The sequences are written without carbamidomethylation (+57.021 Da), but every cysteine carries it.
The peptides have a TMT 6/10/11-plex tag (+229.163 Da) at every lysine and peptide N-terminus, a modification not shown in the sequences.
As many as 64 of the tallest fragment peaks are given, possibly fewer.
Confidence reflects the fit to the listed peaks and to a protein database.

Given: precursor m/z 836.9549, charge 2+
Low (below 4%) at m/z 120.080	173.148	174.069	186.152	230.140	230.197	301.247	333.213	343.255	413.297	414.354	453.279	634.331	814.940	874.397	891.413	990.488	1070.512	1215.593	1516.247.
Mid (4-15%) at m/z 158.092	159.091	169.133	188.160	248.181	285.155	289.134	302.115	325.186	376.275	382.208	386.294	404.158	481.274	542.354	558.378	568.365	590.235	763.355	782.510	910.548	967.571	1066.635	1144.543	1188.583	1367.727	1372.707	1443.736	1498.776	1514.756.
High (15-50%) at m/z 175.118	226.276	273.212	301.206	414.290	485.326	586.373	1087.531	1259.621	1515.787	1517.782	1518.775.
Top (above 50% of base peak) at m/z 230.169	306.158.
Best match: AIATPVQGVWDMR - confident, 99%
Mods: only the fixed ones | Molecular formula: C72[13C]4H122N19[15N]O20S | Calculated mass: 1671.8970 Da | Precursor error: -1.0 ppm | Cleavages seen: 11 of 12 | Protein match: Protein argonaute-2 (AGO2, Q9UKV8) | Position in protein: 426-438
Assigned peaks: 175.118 is y1; 306.158 is y2; 763.355 is y6; 891.413 is y7; 990.488 is y8; 1087.531 is y9; 1188.583 is y10; 1259.621 is y11; 1372.707 is y12; 301.206 is b1; 414.290 is b2; 485.326 is b3; 586.373 is b4; 782.510 is b6; 910.548 is b7; 967.571 is b8; 1066.635 is b9; 1367.727 is b11; 1498.776 is b12; 158.092 is y1-NH3; 289.134 is y2-NH3; 404.158 is y3-NH3; 590.235 is y4-NH3; 874.397 is y7-NH3; 1070.512 is y9-NH3; 568.365 is b4-H2O; 273.212 is a1; 386.294 is a2; 558.378 is a4; 285.155 is internal VQG; 302.115 is internal WD; 325.186 is internal PVQ; 382.208 is internal PVQG; 481.274 is internal PVQGV; 159.091 is immonium W; 230.169 is cleaved tag

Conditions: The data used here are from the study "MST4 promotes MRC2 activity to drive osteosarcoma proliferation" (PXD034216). Biological source: Homo sapiens. Sample conditions: strain: SaOS-2; material: osteosarcoma cells; tmt mix: MST4 overexpression and empty vector control, three replicates each. The protein sample was treated with trypsin for digestion. Precursors were fragmented using HCD; instrument: Orbitrap Fusion.